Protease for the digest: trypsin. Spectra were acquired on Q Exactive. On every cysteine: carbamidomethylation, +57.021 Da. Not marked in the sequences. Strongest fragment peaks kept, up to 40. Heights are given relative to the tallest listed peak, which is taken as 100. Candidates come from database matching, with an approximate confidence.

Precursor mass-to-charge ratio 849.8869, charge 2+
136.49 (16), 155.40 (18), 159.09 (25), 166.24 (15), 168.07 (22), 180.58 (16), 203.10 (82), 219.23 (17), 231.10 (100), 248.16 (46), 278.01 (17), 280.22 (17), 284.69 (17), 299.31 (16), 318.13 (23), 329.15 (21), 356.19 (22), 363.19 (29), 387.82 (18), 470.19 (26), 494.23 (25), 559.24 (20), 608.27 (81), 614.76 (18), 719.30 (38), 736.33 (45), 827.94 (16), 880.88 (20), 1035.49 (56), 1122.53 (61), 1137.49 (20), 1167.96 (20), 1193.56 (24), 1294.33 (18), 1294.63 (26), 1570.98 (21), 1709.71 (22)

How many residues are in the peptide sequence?
Length: 15 residues.

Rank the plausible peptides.
TESSTASWIQNMDTK (99%)

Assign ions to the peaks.
159.09 (imm W) | 203.10 (a2) | 231.10 (b2) | 248.16 (y2) | 318.13 (b3) | 356.19 (int(IQN)) | 363.19 (y3) | 494.23 (y4) | 559.24 (b6-18) | 608.27 (y5) | 719.30 (y6-17) | 736.33 (y6) | 1035.49 (y8) | 1122.53 (y9) | 1193.56 (y10)